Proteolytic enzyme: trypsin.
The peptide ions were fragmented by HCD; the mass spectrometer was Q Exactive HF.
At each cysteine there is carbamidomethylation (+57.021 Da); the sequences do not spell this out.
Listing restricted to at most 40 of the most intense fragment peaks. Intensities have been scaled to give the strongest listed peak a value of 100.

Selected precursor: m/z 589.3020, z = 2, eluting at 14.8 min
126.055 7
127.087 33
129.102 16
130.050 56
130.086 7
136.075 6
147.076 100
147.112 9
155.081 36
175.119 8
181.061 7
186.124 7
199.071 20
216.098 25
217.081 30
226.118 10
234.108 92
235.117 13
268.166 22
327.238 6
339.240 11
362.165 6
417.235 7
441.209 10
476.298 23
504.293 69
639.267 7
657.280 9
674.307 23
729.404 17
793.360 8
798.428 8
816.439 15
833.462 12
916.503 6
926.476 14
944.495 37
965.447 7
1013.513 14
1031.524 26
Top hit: GPLVHPQSQSQ
Match probability: 0.99
Other contenders: -
Calculated mass: 1176.5887 Da | Mass error: +0.6 ppm | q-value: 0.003 | Order not fixed by the main ion series: G1-P2, V4-H5, P6-Q7
Explained peaks: 127.087 -> a2; 130.050 -> y1-NH3; 147.076 -> y1; 155.081 -> b2; 216.098 -> y2-H2O; 217.081 -> y2-NH3; 226.118 -> int. PQ; 234.108 -> y2; 235.117 -> int. HP; 268.166 -> b3; 362.165 -> y3; 441.209 -> int. PQSQ; 476.298 -> a5; 504.293 -> b5; 657.280 -> y6-NH3; 674.307 -> y6; 729.404 -> b7; 793.360 -> y7-H2O; 798.428 -> b8-H2O; 816.439 -> b8; 916.503 -> a9; 926.476 -> b9-H2O; 944.495 -> b9; 1013.513 -> b10-H2O; 1031.524 -> b10